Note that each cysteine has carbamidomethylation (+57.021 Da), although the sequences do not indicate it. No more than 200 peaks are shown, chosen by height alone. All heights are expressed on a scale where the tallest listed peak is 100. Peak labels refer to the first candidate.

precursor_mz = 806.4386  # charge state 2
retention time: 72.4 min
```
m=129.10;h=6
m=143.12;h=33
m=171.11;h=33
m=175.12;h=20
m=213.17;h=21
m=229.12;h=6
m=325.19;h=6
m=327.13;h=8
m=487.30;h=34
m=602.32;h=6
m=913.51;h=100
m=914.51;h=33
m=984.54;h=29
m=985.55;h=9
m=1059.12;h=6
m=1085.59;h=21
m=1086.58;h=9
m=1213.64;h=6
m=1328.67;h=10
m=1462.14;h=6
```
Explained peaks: y1 (175.12), y4 (487.30), y5 (602.32), y8 (913.51), y9 (984.54), y10 (1085.59), y11 (1213.64), y12 (1328.67), b2 (171.11), a2 (143.12), y8 isotope (914.51), y9 isotope (985.55), y10 isotope (1086.58)
Best candidate: AVIDQTAPTLDVVNR 99%
PTMs: none | Chemical formula: C69H118N20O24 | Precursor mass error: -0.1 ppm | Cleavages seen: 9 of 14 | Stretches of unproven order: A1-V2, P8-L10, V12-N14

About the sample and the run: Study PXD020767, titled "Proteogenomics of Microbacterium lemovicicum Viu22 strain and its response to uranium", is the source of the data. The sample analysed here came from Microbacterium sp. LEw-1055. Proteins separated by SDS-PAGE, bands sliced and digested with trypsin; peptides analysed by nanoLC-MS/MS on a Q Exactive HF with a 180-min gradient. Conditions of this sample: strain: Viu22. The digesting enzyme was trypsin. MS used: Q Exactive HF.